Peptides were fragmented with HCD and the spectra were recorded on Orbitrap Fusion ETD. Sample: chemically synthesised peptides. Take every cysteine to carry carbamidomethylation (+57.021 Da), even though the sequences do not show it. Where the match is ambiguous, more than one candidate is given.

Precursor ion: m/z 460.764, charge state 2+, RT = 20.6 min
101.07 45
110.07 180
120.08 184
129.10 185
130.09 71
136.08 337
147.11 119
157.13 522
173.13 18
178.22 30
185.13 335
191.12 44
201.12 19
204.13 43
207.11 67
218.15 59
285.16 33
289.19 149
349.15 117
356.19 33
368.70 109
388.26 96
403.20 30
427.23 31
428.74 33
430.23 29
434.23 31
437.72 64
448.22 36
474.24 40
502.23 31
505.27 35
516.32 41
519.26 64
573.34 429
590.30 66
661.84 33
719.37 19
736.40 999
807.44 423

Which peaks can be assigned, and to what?
147.11,y1 +K
218.15,y2 +A
289.19,y3 +A
388.26,y4 +V
516.32,y5 +Q
573.34,y6 +G
736.40,y7 +Y
368.70,y7^2+
807.44,y8 +A
185.13,b2 +LA
129.10,y1-18
130.09,y1-17
201.12,y2-17
719.37,y7-17
157.13,a2
285.16,GQV internal
349.15,YGQ internal
356.19,GQVA internal
448.22,YGQV internal
101.07,imm. Q
136.08,imm. Y

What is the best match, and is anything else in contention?
LAYGQVAAK, probability 0.99